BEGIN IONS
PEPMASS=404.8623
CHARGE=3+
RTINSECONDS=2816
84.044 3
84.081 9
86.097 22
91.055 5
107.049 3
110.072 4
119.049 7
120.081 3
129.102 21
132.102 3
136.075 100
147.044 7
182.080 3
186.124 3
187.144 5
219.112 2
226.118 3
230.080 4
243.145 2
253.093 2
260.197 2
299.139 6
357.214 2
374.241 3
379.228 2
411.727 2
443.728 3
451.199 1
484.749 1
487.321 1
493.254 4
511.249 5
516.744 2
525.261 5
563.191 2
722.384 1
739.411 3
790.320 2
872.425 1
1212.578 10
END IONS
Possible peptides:
1. YYM(+15.99)DHINKL (very high, 99%)
Mods: oxidation on M3 | Chemical formula: C55H81N13O16S | Matched intensity: 68% | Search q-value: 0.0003 | Organism: Homo sapiens | Residues the ladder does not order: D4-H5
Fragment assignments:
ion	m/z
imm Y	136.08
imm L/I	86.10
precursor	1212.58
imm K-17	84.08
a2	299.14
y8^2+	525.26
imm H	110.07
y7^2+	443.73
y3	374.24
y1	132.10
y6	739.41
y7-64^2+	411.73
internal DH	253.09
internal NK	243.15
y2	260.20
y8-17^2+	516.74
internal YM(+15.99)DH	563.19
y3-17	357.21
y4	487.32
y6-17	722.38

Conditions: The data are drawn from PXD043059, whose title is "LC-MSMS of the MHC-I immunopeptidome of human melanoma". The sample was sourced from Homo sapiens. Recorded for this sample: extract: MHC class I immunoprecipitated peptides. Sample preparation did not include digestion with a protease. MS/MS acquired on orbitrap.